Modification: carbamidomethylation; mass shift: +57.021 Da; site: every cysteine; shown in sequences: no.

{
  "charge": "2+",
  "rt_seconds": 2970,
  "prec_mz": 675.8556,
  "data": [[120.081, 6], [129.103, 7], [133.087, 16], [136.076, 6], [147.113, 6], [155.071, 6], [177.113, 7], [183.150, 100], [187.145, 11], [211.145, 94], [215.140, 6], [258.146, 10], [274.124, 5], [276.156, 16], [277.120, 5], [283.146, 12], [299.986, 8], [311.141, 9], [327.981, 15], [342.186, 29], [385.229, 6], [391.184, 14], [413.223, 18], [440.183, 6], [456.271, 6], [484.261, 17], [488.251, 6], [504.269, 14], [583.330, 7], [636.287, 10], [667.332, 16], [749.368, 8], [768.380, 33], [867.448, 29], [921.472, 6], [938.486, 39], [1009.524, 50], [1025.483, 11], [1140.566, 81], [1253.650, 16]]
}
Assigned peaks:
147.11  y1
276.16  y2
391.18  y3
504.27  y4
667.33  y5
768.38  y6
867.45  y7
938.49  y8
1009.52  y9
1140.57  y10
1253.65  y11
211.15  b2
342.19  b3
413.22  b4
484.26  b5
583.33  b6
129.10  y1-H2O
258.15  y2-H2O
183.15  a2
385.23  a4
274.12  int(MAA)
136.08  Y immonium
Proposed sequence: PLMAAVTYIDEK
Certainty: 99%
Alternative assignments: none
Modifications: none
Chemical formula: C61H99N13O19S
Calculated monoisotopic mass: 1349.6901 Da
Error: +4.9 ppm
Cleavages seen: 11 of 11
From protein: Serine/threonine-protein kinase PLK1 (PLK1, P53350)
Protein positions: 545-556
Taxon: Homo sapiens
Observed mass: 1349.697 Da
Order not fixed by the main ion series: none

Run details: The sample was obtained from Homo sapiens. Fragmentation type: HCD.